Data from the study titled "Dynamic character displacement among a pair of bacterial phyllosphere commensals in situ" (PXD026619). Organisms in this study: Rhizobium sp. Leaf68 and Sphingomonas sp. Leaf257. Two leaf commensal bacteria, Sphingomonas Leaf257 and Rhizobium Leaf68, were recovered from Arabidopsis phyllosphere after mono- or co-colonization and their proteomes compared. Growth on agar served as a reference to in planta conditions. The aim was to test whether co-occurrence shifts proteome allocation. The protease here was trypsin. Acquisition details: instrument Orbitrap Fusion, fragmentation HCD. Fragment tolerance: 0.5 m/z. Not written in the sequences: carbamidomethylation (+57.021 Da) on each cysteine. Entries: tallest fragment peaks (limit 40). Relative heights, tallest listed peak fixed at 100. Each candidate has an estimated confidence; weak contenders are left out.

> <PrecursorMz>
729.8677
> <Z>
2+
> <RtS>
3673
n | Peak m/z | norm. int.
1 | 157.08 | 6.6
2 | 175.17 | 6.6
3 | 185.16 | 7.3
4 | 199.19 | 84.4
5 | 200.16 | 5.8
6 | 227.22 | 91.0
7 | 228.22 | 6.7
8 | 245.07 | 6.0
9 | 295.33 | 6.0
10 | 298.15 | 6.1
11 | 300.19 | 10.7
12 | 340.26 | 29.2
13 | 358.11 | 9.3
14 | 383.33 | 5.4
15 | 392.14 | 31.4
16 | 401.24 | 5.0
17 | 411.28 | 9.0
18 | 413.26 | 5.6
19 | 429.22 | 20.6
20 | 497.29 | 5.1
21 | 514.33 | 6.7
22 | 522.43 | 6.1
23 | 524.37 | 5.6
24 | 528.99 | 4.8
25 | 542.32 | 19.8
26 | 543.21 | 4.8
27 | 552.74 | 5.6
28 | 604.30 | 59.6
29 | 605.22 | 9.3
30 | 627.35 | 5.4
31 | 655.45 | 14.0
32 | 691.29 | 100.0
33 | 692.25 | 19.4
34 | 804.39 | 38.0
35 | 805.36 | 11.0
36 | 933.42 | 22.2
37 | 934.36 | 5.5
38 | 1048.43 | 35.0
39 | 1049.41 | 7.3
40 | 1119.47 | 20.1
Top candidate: IILADEISPDGCR
Probability correct: 99%
Other possibilities: nothing close
Formula: C61H103N17O22S
Theoretical neutral mass: 1457.7184 Da
Mass error: +1.7 ppm
Share of listed intensity explained: 81%
Stretches of unproven order: P9-D10, G11-C12
Assignments:
- 691.29: y(6)+
- 227.22: b(2)+
- 199.19: a(2)+
- 604.30: y(5)+
- 804.39: y(7)+
- 1048.43: y(9)+
- 392.14: y(3)+
- 340.26: b(3)+
- 933.42: y(8)+
- 1119.47: y(10)+
- 692.25: y(6)+ 13C
- 655.45: b(6)+
- 805.36: y(7)+ 13C
- 605.22: y(5)+ 13C
- 411.28: b(4)+
- 1049.41: y(9)+ 13C
- 175.17: y(1)+
- 157.08: y(1)-H2O+
- 934.36: y(8)+ 13C
- 383.33: a(4)+
- 627.35: a(6)+